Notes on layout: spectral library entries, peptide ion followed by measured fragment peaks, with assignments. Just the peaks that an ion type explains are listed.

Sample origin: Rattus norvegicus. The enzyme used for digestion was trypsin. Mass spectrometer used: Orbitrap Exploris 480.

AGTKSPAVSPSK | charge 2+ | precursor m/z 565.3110
129.065=66 = b2 | 129.102=999 = y1-H2O |
147.113=209 = y1 | 234.144=57 = y2 |
331.198=246 = y3 | 340.196=52 = b4-H2O |
355.196=56 = internal SPAV | 418.230=167 = y4 |
445.240=89 = b5 | 501.290=66 = y10++ |
685.388=224 = y7 | 772.419=248 = y8 |
799.424=70 = b9
Estimated probability: 90%